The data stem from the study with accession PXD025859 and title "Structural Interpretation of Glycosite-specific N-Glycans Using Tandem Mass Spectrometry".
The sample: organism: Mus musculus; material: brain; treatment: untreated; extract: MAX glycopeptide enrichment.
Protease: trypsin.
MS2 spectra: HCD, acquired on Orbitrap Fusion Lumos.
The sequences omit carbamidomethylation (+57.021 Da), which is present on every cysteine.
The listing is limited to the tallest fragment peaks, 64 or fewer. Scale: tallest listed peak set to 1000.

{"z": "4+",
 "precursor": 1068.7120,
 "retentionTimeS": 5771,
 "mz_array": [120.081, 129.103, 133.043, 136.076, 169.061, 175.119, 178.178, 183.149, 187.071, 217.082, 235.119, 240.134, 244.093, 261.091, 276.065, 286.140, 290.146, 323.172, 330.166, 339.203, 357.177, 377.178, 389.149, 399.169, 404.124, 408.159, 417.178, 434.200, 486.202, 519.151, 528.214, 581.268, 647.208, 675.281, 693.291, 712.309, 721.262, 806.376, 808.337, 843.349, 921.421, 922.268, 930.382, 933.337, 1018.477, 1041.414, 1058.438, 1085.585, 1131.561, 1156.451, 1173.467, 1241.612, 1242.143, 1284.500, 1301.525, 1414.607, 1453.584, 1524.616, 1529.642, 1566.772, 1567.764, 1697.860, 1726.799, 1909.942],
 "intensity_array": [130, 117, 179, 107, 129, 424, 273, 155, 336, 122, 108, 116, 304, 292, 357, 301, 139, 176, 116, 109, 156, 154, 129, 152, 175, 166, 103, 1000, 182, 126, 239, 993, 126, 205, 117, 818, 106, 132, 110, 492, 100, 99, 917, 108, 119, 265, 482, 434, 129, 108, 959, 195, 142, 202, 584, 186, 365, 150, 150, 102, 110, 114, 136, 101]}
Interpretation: EGVMEFLLANHPLDCPICDQGGECDLQDQSMMFGSDR (99%)
Formula: C176H271N49O63S6 | Mass error: +8.3 ppm | Bond coverage: 20 of 36 | Residues whose order the peaks leave open: E1-G2, E5-F6, L8-D14, P16-C24
Peak assignments:
ion	m/z
immonium F	120.08
immonium C(cam)	133.04
b2-18	169.06
y1	175.12
b2	187.07
int. HP	235.12
int. DQ	244.09
int. ME	261.09
int. DC	276.07
b3	286.14
y2	290.15
int. DLQ	357.18
y3	377.18
int. LDC	389.15
b4-18	399.17
int. CDQ	404.12
int. MEF	408.16
b4	417.18
y4	434.20
int. PLDC	486.20
b5-18	528.21
y5	581.27
b6-18	675.28
b6	693.29
y6	712.31
b7	806.38
y7	843.35
y8	930.38
y9-17	1041.41
y9	1058.44
y10	1173.47
y11-17	1284.50
y11	1301.53
y12	1414.61
y13	1529.64
b14	1566.77
b14 M+1	1567.76
b15	1726.80